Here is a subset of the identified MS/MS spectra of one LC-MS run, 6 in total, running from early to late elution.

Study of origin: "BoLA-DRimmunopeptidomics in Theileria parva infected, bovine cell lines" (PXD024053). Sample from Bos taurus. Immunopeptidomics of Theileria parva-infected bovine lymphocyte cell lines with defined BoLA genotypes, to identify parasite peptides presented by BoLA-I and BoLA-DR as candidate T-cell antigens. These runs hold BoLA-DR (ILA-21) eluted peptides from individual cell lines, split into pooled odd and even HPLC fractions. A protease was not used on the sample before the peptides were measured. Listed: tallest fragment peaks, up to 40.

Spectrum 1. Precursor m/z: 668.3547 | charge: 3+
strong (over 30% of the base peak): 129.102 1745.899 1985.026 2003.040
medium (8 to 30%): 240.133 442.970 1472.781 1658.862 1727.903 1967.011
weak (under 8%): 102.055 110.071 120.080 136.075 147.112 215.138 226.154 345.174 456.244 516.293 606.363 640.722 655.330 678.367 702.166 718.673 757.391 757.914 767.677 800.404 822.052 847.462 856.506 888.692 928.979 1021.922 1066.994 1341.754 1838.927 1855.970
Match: EKSWMLEKDHLMSKIK 90%
Elemental formula: C89H147N23O25S2; Neutral mass: 2002.042 Da; Order not fixed by the main ion series: E1-K2, L6-D9, H10-L11, M12-I15
Peak assignments: y1 = 147.112, y5 = 606.363, y7 = 856.506, y11 = 1341.754, y12 = 1472.781, y13 = 1658.862, y14 = 1745.899, b3 = 345.174, b15^2+ = 928.979, y1-H2O = 129.102, y14-H2O = 1727.903, y15-H2O = 1855.970, b2-H2O = 240.133, b15-H2O = 1838.927, a1 = 102.055, prec = 2003.040, imm. H = 110.071

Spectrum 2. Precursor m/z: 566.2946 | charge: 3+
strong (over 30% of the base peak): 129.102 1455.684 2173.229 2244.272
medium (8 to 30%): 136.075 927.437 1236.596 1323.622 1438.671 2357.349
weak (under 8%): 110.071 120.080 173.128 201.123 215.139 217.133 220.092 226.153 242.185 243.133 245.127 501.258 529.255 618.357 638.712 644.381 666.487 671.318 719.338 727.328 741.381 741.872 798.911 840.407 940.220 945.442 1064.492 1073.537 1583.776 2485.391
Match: IKPFFHSLSEKYSN 99%
Elemental formula: C80H117N19O22; Neutral mass: 1695.862 Da; Order not fixed by the main ion series: P3-F5, S9-Y12, S13-N14
Peak assignments: y2 = 220.092, y6 = 727.328, y7 = 840.407, y8 = 927.437, y9 = 1064.492, y12 = 1455.684, y13 = 1583.776, b2 = 242.185, y12-H2O^2+ = 719.338, int(PFFH) = 529.255, imm. H = 110.071, imm. F = 120.080, imm. Y = 136.075

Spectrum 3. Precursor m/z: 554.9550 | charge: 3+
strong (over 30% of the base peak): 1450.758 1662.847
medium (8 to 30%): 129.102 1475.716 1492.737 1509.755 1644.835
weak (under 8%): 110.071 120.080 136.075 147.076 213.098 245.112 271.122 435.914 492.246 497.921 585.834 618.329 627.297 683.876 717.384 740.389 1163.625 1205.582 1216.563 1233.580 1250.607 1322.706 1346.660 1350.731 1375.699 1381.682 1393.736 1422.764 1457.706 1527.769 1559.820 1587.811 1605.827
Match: MRPFVISRSTFAGHG 90%
Elemental formula: C74H115N23O19S; Neutral mass: 1661.843 Da; Order not fixed by the main ion series: M1-R2, P3-F11
Peak assignments: y2 = 213.098, y13 = 1375.699, b11 = 1322.706, b12 = 1393.736, b13 = 1450.758, b14 = 1587.811, b2-NH3 = 271.122, a13 = 1422.764, a14 = 1559.820, prec = 1662.847, imm. H = 110.071, imm. F = 120.080

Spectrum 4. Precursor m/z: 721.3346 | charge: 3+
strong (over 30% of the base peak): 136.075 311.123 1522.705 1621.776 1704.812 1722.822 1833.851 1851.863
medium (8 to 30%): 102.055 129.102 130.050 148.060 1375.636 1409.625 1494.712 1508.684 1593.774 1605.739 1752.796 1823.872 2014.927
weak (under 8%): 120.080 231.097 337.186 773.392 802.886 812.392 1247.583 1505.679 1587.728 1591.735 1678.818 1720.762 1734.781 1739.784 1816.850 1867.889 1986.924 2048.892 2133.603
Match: LPDQYRKQCDQFVTEYE 99%
Elemental formula: C95H140N24O32S; Neutral mass: 2160.982 Da; Order not fixed by the main ion series: P2-R6, K7-D10
Peak assignments: y1 = 148.060, y2 = 311.123, y16 = 2048.892, b6 = 773.392, b10 = 1247.583, b11 = 1375.636, b12 = 1522.705, b13 = 1621.776, b14 = 1722.822, b15 = 1851.863, b16 = 2014.927, y1-H2O = 130.050, b12-NH3 = 1505.679, b14-H2O = 1704.812, b15-H2O = 1833.851, a12 = 1494.712, a13 = 1593.774, a15 = 1823.872, a16 = 1986.924, int(TE) = 231.097, imm. E = 102.055, imm. F = 120.080, imm. Y = 136.075

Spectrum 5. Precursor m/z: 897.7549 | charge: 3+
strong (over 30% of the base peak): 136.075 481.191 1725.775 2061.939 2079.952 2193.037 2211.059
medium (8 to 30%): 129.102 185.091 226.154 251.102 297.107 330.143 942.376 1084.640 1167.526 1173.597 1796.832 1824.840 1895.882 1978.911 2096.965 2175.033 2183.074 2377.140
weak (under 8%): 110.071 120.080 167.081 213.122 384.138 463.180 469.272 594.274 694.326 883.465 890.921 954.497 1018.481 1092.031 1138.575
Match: DYKDESGFPKPPSYNVATTLPSYD 90%
Elemental formula: C122H175N27O42; Neutral mass: 2690.243 Da; Order not fixed by the main ion series: D1-F8, P9-K10, P11-N15, Y23-D24
Peak assignments: y2 = 297.107, y3 = 384.138, y4 = 481.191, y5 = 594.274, b8 = 942.376, b10 = 1167.526, b15 = 1725.775, b16 = 1824.840, b17 = 1895.882, b20 = 2211.059, y4-H2O = 463.180, b18-H2O = 1978.911, b19-H2O = 2079.952, b20-H2O = 2193.037, b22-H2O = 2377.140, a2 = 251.102, a16 = 1796.832, int(PS-H2O) = 167.081, int(PS) = 185.091, int(PK) = 226.154, imm. F = 120.080, imm. Y = 136.075

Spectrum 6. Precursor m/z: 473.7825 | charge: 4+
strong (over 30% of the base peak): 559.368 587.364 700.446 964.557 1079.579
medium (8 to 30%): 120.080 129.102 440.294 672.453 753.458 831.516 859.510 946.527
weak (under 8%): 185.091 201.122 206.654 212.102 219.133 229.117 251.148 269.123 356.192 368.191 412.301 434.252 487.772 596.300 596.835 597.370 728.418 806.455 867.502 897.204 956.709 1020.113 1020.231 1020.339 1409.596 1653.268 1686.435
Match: LRGLFIIDPNGVIKHLS 99%
Elemental formula: C88H146N24O22; Neutral mass: 1891.101 Da; Order not fixed by the main ion series: L1-L4, G11-V12, I13-K14, L16-S17
Peak assignments: y2 = 219.133, y3 = 356.192, y5 = 597.370, y7 = 753.458, y8 = 867.502, y8^2+ = 434.252, y9 = 964.557, y10 = 1079.579, y11^2+ = 596.835, b4 = 440.294, b5 = 587.364, b6 = 700.446, y2-H2O = 201.122, a4 = 412.301, a5 = 559.368, a6 = 672.453, int(PN) = 212.102, int(ID) = 229.117, int(HL) = 251.148, int(PNG) = 269.123, int(PNGV) = 368.191, imm. F = 120.080